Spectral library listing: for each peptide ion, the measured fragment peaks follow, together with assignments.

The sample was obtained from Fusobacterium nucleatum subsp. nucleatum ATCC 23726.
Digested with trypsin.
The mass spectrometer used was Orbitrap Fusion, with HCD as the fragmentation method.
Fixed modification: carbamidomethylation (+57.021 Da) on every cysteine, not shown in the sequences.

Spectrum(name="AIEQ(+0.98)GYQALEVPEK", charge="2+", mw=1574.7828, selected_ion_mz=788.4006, msms=[(136.076, 122, "imm. Y"), (139.123, 110), (147.113, 96, "y1"), (157.134, 632, "a2"), (173.433, 109), (185.129, 341, "b2"), (193.098, 62), (199.109, 59, "internal PE-CO"), (227.104, 147, "internal PE"), (240.099, 57), (241.085, 53), (243.135, 65, "internal IE"), (258.150, 30), (259.095, 43, "internal EQ(+0.98)"), (276.157, 72, "y2"), (292.130, 45, "internal YQ"), (297.122, 34), (298.107, 44), (314.172, 137, "b3"), (316.117, 36, "internal EQ(+0.98)G"), (349.152, 33, "internal GYQ"), (350.139, 31), (355.199, 50, "y3-H2O"), (373.210, 999, "y3"), (413.241, 30, "internal ALEV"), (420.190, 31, "internal GYQA"), (421.186, 31), (425.210, 33, "b4-H2O"), (432.193, 36), (433.177, 86), (442.232, 35, "internal QALE"), (443.215, 31, "b4"), (460.186, 36), (461.173, 73), (472.278, 275, "y4"), (478.202, 44), (532.212, 53), (549.241, 31), (589.230, 66), (601.319, 105, "y5"), (645.296, 41, "b6-H2O"), (660.267, 107), (662.308, 45), (663.299, 51, "b6"), (714.402, 116, "y6"), (773.345, 52, "b7-H2O"), (776.388, 48), (785.437, 191, "y7"), (791.358, 68, "b7"), (862.406, 32, "b8"), (896.466, 55, "y8-NH3"), (905.424, 31), (913.484, 63, "y8"), (914.489, 77), (920.390, 35), (1068.493, 61), (1076.548, 49, "y9"), (1133.577, 50, "y10"), (1134.573, 98), (1262.614, 67, "y11"), (1310.607, 57), (1391.654, 64, "y12"), (1411.650, 121, "b13-H2O"), (1439.643, 35)])
Est. probability: 95%

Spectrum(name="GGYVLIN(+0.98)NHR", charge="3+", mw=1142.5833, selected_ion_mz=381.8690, msms=[(110.071, 30, "imm. H"), (115.050, 43, "b2"), (119.049, 28), (120.081, 215), (129.102, 253), (130.086, 104), (136.076, 999, "imm. Y"), (147.113, 236), (158.092, 39, "y1-NH3"), (173.434, 99), (173.471, 29), (175.119, 219, "y1"), (185.165, 144), (193.097, 88), (199.181, 709), (213.159, 44), (215.139, 47), (217.099, 30), (221.092, 25), (226.082, 109), (227.175, 67), (230.077, 28), (234.125, 110), (235.144, 137), (243.134, 110), (244.093, 275), (262.121, 37), (263.137, 36), (271.127, 36, "y4 2+"), (276.170, 62), (278.115, 48, "b3"), (288.204, 40), (294.182, 437), (312.178, 50, "y2"), (327.672, 28, "y5 2+"), (328.129, 29), (345.162, 32), (346.171, 32), (355.166, 44), (357.178, 179), (358.174, 36), (363.198, 31), (373.172, 47), (391.192, 120), (392.182, 40), (408.225, 258), (409.209, 78), (417.247, 30), (418.250, 38), (426.223, 282, "y3"), (476.248, 36), (502.240, 54), (504.243, 26), (519.258, 325), (520.253, 154), (524.226, 75, "y4-NH3"), (531.334, 31), (537.268, 436), (541.249, 446, "y4"), (632.356, 24), (633.331, 24), (650.352, 319), (654.333, 224, "y5"), (767.412, 46, "y6")])
Est. probability: 98%